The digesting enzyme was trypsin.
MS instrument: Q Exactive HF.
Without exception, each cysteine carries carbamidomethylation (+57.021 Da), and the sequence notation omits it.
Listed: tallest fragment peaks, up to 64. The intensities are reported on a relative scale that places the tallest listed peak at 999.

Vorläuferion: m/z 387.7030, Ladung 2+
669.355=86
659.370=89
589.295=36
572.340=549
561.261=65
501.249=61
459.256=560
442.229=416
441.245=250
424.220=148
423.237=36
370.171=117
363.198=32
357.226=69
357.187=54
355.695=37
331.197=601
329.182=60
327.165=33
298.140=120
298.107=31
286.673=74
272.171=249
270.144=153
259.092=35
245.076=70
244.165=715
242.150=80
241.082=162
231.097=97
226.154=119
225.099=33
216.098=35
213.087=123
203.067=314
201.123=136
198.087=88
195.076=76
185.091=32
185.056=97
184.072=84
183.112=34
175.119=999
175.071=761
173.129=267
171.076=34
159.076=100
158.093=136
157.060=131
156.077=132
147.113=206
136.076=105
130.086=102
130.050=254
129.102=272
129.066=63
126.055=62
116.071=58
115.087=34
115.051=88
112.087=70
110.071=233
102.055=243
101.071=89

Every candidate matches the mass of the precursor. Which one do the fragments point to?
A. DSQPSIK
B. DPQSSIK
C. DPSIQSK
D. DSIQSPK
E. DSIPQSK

Candidate D: DSIQSPK. b and y ions matched to peaks: 5 for A, 3 for B, 3 for C, 8 for D and 6 for E.

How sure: confident
Interpreted peaks: 101.07 imm(Q), 129.10 y1-H2O, 130.09 y1-NH3, 147.11 y1, 173.13 internal SI-CO, 175.07 a2, 183.11 internal SI-H2O, 185.06 b2-H2O, 185.09 internal SP, 198.09 internal QS-H2O, 201.12 internal SI, 203.07 b2, 216.10 internal QS, 226.15 y2-H2O, 242.15 internal IQ, 244.17 y2, 286.67 y5^2, 298.14 b3-H2O, 329.18 internal SIQ, 331.20 y3, 441.25 y4-H2O, 442.23 y4-NH3, 459.26 y4, 572.34 y5, 659.37 y6